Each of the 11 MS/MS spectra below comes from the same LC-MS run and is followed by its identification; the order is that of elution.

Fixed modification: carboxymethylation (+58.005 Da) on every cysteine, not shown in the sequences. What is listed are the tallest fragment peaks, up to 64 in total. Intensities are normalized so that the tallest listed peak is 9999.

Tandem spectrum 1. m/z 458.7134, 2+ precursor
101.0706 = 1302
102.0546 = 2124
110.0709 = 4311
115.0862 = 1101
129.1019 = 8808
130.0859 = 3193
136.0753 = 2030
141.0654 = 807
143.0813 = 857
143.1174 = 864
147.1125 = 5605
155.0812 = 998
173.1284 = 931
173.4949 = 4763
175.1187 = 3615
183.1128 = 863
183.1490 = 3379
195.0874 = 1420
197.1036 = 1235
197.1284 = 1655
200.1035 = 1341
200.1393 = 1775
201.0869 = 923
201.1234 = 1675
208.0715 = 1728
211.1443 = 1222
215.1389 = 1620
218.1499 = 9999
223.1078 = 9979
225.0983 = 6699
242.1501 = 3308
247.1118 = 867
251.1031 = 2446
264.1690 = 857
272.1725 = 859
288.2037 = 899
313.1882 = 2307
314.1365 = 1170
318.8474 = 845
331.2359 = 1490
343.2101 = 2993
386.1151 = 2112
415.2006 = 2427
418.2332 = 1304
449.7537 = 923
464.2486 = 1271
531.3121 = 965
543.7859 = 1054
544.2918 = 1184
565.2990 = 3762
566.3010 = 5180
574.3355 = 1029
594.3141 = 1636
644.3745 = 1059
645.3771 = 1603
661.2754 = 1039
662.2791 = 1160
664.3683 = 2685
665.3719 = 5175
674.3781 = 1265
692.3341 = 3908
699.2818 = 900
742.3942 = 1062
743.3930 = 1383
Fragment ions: E immonium 102.0546; H immonium 110.0709; y1-H2O 129.1019; y1-NH3 130.0859; y1 147.1125; a2 197.1036; y2-H2O 200.1393; y2-NH3 201.1234; y2 218.1499; b2 225.0983; b3 386.1151; y7++ 415.2006; y4 418.2332; y5 531.3121; y6 692.3341; b6 699.2818
Proposed sequence: SHCIAEAK
Chance of being right: 99%

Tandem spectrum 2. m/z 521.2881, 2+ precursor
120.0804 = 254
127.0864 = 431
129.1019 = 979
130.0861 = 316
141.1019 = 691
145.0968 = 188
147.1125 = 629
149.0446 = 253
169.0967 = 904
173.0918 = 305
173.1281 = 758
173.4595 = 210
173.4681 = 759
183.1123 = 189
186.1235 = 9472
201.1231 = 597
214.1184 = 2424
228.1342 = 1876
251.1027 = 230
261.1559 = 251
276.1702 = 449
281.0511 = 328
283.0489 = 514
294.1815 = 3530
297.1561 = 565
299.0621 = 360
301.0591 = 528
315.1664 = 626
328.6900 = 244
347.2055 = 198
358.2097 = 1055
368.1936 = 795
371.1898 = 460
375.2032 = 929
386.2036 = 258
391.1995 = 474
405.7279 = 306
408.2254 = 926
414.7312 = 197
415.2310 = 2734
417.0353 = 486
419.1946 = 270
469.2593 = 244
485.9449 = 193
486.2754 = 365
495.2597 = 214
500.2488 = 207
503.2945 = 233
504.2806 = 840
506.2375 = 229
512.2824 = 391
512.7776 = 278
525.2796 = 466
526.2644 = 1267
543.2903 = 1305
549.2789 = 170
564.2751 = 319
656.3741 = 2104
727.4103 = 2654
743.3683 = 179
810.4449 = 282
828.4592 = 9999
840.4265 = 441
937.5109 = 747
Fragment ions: y1-H2O 129.1019; y1-NH3 130.0861; internal TA-CO 145.0968; y1 147.1125; internal TA 173.0918; internal VT-CO 173.1281; internal VT-H2O 183.1123; a2 186.1235; internal VT 201.1231; b2 214.1184; y3 261.1559; b3-H2O 297.1561; b3 315.1664; y7++ 328.6900; y4 358.2097; b4-H2O 368.1936; b4 386.2036; y9-H2O++ 405.7279; y9++ 414.7312; y5 415.2310; parent-H2O++ 512.2824; parent-NH3++ 512.7776; y6-NH3 526.2644; y6 543.2903; y7 656.3741; y8 727.4103; y9-H2O 810.4449; y9 828.4592
Proposed sequence: NVTAIQGPGGK
Chance of being right: 99%

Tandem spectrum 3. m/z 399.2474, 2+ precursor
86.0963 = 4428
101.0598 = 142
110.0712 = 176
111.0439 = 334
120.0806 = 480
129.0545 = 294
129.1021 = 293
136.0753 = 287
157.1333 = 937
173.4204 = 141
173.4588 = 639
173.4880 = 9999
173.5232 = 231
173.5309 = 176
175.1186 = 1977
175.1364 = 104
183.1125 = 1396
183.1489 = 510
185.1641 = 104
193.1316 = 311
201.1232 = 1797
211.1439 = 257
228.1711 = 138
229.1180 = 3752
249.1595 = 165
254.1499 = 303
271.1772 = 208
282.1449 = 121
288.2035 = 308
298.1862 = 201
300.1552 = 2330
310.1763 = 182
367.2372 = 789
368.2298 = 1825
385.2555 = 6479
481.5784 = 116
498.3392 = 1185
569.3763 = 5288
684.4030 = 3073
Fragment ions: L/I immonium 86.0963; y1 175.1186; internal IP-CO 183.1489; a2 201.1232; internal IP 211.1439; b2 229.1180; y2-NH3 271.1772; b3-H2O 282.1449; y2 288.2035; b3 300.1552; y3-NH3 368.2298; y3 385.2555; y4 498.3392; y5 569.3763; y6 684.4030
Proposed sequence: LDAIPIR
Chance of being right: 99%

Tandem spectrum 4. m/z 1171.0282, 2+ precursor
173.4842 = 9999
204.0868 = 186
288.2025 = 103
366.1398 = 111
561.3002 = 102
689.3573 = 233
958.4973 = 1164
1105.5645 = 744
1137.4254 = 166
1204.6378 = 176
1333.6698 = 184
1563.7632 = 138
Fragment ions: y2 288.2025; y5 561.3002; y7 689.3573; y10 958.4973; y11 1105.5645; b10 1137.4254; y12 1204.6378; y13 1333.6698; y15 1563.7632
Proposed sequence: VDSDSLCTEEVFPTAGAGTDLR
Chance of being right: 90%

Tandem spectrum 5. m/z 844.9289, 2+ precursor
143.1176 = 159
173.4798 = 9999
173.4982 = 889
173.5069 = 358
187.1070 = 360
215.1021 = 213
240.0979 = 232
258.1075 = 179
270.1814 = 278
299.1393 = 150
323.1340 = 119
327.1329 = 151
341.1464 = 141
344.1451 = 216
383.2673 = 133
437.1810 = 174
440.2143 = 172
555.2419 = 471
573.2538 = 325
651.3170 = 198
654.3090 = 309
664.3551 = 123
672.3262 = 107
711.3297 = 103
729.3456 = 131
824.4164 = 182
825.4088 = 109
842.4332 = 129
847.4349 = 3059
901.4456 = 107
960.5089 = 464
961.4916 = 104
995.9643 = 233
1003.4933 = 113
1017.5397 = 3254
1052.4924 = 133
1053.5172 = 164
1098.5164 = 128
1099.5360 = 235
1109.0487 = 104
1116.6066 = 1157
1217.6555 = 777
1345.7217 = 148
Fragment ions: a2 187.1070; b2 215.1021; internal EQ-H2O 240.0979; internal EQ 258.1075; internal VGL 270.1814; b3 344.1451; y3 437.1810; b5-H2O 555.2419; b5 573.2538; y5 651.3170; b6-H2O 654.3090; y12-H2O++ 664.3551; b6 672.3262; b7-H2O 711.3297; b7 729.3456; b8-H2O 824.4164; b8-NH3 825.4088; b8 842.4332; y7 847.4349; y8 960.5089; y9 1017.5397; y10 1116.6066; y11 1217.6555; y12 1345.7217
Proposed sequence: DVEQTVGLPVTLTCR
Chance of being right: 99%

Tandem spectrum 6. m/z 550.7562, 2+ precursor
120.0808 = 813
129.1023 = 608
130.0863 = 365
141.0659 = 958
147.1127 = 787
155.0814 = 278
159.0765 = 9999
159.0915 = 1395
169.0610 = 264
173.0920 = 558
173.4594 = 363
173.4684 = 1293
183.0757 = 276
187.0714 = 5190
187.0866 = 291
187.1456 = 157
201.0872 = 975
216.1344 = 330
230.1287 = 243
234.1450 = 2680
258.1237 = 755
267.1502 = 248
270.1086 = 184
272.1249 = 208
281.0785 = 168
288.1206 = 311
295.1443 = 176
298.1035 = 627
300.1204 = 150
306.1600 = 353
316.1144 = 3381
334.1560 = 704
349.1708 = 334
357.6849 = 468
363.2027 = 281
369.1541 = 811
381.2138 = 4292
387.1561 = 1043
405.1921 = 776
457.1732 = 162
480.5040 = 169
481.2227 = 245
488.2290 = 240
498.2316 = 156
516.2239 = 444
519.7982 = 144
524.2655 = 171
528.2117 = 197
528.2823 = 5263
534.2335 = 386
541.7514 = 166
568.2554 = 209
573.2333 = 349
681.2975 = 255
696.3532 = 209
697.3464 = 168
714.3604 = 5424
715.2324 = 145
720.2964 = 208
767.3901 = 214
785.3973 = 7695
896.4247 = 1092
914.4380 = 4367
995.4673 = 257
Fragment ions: F immonium 120.0808; y1-H2O 129.1023; y1-NH3 130.0863; y1 147.1127; a2 159.0765; W immonium 159.0915; b2-H2O 169.0610; internal AE-CO 173.0920; internal AE-H2O 183.0757; b2 187.0714; internal AE 201.0872; y2-H2O 216.1344; internal AW-CO 230.1287; y2 234.1450; internal AW 258.1237; internal FF-CO 267.1502; internal AEA 272.1249; a3 288.1206; internal FF 295.1443; b3-H2O 298.1035; internal WF-CO 306.1600; b3 316.1144; internal WF 334.1560; y5-NH3++ 349.1708; y5++ 357.6849; y3-H2O 363.2027; y3 381.2138; internal AWF 405.1921; internal WFF 481.2227; y4 528.2823; internal EAWF 534.2335; parent-H2O++ 541.7514; internal WFFS 568.2554; b5 573.2333; y5-H2O 696.3532; y5 714.3604; b6 720.2964; y6-H2O 767.3901; y6 785.3973; y7-H2O 896.4247; y7 914.4380
Proposed sequence: DAEAWFFSK
Chance of being right: 99%

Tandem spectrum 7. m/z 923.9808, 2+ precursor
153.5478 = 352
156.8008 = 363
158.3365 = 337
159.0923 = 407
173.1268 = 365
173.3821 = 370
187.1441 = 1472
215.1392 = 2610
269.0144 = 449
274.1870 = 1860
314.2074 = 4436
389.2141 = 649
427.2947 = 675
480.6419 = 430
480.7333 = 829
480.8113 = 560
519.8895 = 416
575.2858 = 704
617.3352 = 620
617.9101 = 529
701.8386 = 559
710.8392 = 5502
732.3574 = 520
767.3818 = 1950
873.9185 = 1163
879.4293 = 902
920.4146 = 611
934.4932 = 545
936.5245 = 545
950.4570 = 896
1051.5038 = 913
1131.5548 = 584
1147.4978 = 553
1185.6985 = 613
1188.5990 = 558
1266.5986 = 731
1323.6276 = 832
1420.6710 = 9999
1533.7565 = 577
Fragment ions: a2 187.1441; b2 215.1392; y2 274.1870; b3 314.2074; y3 389.2141; b4 427.2947; y13-H2O++ 701.8386; y13++ 710.8392; y6 732.3574; y14++ 767.3818; y7 879.4293; y8 950.4570; y9 1051.5038; y11 1266.5986; y12 1323.6276; y13 1420.6710; y14 1533.7565
Proposed sequence: TLVLPGSQTAFDLDDVR
Chance of being right: 99%

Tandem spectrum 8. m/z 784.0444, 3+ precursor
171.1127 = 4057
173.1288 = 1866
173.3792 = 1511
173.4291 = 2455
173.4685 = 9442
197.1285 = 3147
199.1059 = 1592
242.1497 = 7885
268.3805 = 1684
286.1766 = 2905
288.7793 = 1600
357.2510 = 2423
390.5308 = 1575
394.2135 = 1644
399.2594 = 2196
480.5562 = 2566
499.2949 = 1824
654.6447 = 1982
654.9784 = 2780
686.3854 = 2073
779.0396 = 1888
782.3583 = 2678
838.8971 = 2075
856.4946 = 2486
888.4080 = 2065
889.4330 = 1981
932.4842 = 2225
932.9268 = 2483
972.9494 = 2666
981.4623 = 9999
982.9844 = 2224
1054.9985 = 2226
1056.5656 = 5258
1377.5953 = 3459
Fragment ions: b2 171.1127; b3 242.1497; y3 357.2510; y13++ 782.3583; y14++ 838.8971; y7 889.4330; y16++ 932.9268; y17-NH3++ 972.9494; y17++ 981.4623; y18++ 1054.9985; y11 1377.5953
Proposed sequence: GIAFPTSISVNNCVCHFSPLK
Chance of being right: 90%

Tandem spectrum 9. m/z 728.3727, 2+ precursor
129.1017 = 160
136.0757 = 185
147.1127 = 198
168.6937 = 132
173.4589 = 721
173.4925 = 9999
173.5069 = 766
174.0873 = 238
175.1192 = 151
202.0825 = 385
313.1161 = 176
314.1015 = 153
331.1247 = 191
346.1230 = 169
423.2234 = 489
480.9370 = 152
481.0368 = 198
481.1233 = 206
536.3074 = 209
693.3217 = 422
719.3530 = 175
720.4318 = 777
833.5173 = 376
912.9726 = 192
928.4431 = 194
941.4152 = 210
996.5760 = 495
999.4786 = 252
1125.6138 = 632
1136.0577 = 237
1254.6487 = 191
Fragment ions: y1-H2O 129.1017; Y immonium 136.0757; y1 147.1127; a2 174.0873; b2 202.0825; b3-H2O 313.1161; b3-NH3 314.1015; b3 331.1247; internal SEE 346.1230; y3 423.2234; y4 536.3074; y6 720.4318; y7 833.5173; y8 996.5760; y9 1125.6138
Proposed sequence: NSEEYLALIFEK
Chance of being right: 99%

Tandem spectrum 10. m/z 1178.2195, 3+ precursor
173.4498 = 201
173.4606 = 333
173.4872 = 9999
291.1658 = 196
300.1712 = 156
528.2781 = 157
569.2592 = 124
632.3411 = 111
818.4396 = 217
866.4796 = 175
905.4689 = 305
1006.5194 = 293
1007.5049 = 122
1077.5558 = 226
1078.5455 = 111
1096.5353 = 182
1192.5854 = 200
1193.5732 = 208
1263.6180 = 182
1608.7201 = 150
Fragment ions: y3 291.1658; b2 300.1712; b4 528.2781; internal PQIDD 569.2592; y6 632.3411; y8 818.4396; b7 866.4796; y9 905.4689; y10 1006.5194; y11 1077.5558; b9 1096.5353; y12 1192.5854; b10 1193.5732; y13 1263.6180; y16 1608.7201
Proposed sequence: WLVEPQIDDPSSSLEEVTDEADATSSVNNLGSK
Chance of being right: 90%

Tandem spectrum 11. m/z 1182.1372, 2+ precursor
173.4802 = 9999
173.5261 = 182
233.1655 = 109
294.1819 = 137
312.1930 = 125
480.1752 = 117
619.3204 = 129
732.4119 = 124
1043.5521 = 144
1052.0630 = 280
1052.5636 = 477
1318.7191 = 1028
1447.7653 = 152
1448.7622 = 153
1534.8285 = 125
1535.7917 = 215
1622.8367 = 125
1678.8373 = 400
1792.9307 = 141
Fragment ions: a2 233.1655; y5 619.3204; y6 732.4119; y20-NH3++ 1043.5521; y20++ 1052.0630; y20++ iso1 1052.5636; y12 1318.7191; y13 1447.7653; y13 iso1 1448.7622; y16 1678.8373
Proposed sequence: IFPLTLGSSEPAGYVVIACLVR
Chance of being right: 90%

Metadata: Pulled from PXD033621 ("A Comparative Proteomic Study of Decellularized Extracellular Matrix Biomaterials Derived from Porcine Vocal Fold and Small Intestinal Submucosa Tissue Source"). The biological source of the sample is Sus scrofa. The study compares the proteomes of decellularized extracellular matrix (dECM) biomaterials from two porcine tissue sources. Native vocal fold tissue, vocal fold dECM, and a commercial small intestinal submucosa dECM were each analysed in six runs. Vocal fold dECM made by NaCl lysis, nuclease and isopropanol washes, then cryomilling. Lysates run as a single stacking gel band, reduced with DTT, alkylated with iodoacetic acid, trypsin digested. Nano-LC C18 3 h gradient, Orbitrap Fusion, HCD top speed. Sample conditions: material: vocal fold; treatment: native (not decellularized). The digesting enzyme was trypsin. MS used: Orbitrap Fusion.